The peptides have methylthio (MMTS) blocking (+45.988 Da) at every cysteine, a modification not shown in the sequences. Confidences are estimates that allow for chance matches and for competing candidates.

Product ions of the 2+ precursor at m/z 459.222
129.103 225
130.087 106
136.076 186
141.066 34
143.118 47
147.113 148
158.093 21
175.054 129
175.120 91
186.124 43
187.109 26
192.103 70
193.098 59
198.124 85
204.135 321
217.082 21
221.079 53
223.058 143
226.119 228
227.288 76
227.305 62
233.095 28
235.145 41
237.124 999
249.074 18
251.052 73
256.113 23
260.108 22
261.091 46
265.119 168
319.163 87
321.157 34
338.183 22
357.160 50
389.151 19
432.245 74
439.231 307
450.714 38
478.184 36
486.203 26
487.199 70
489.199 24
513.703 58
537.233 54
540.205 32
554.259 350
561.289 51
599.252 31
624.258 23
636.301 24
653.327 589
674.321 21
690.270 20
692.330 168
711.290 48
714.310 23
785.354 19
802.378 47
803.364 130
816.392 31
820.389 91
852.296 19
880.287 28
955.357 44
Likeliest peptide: PQMELDGK
Conf.: 0.99
Calculated monoisotopic mass: 916.4324 Da | Explained intensity: 32% | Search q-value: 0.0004 | Observed mass: 916.429 Da | Stretches of unproven order: none
Peak annotations:
y(1)-H2O	129.103
y(1)-NH3	130.087
y(1)	147.113
y(2)-H2O	186.124
y(2)-NH3	187.109
a(2)	198.124
y(2)	204.135
b(2)	226.119
y(3)	319.163
b(3)	357.160
int. QME	389.151
y(4)	432.245
parent-NH3++	450.714
b(4)	486.203
int. MELD	489.199
y(5)	561.289
y(6)-H2O	674.321
y(6)	692.330
b(6)	714.310
y(7)-H2O	802.378
y(7)-NH3	803.364
y(7)	820.389

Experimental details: The sample was taken from Arabidopsis thaliana. The sample: strain: Col-0; material: seedlings, 7-day-old; extract: streptavidin pull-down of biotinylated proteins, on-bead trypsin digest. Cleavage enzyme: trypsin. The mass spectrometer used was Orbitrap Exploris 480, with HCD as the fragmentation method.